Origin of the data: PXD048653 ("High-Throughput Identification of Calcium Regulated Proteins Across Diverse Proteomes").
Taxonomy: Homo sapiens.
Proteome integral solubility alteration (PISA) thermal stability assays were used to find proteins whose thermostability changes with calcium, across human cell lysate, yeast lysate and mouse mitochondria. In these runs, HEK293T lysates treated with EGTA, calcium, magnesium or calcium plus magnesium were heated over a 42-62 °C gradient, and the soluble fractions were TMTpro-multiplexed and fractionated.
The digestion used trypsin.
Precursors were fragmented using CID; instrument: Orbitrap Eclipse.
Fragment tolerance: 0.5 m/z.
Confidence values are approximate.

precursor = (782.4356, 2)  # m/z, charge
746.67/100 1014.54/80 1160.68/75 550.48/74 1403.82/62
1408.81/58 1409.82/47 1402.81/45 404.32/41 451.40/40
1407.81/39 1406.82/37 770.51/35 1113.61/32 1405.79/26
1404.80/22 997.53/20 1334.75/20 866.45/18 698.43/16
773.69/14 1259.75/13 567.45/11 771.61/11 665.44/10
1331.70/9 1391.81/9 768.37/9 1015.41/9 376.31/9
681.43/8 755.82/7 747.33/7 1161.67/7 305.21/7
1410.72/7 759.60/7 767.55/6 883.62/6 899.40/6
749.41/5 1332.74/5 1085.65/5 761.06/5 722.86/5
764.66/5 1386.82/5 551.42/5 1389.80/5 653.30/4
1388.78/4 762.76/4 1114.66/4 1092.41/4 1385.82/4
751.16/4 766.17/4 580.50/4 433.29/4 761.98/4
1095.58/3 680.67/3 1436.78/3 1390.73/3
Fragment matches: 376.31 a1 | 404.32 b1 | 451.40 y1 | 550.48 y2 | 551.42 y2 isotope | 567.45 b2 | 653.30 a3 | 665.44 y3 | 681.43 b3 | 773.69 precursor-18^2+ | 866.45 y4-17 | 883.62 y4 | 899.40 b4 | 997.53 y5 | 1014.54 b5 | 1015.41 b5 isotope | 1085.65 a6 | 1095.58 b6-18 | 1113.61 b6 | 1114.66 b6 isotope | 1160.68 y6 | 1161.67 y6 isotope
Sequence: (tmtpro)-VYNW(diox)DVK(tmtpro) [very likely, 90%]
Modifications: a TMTpro tag on the N-terminus, dioxidation on W4 and a TMTpro tag on K7
Calculated monoisotopic mass: 1562.8590 Da
Error: -1.5 ppm
Matched intensity: 41%
Bonds covered: 6 of 6
Organism: Homo sapiens
Neutral mass: 1562.857 Da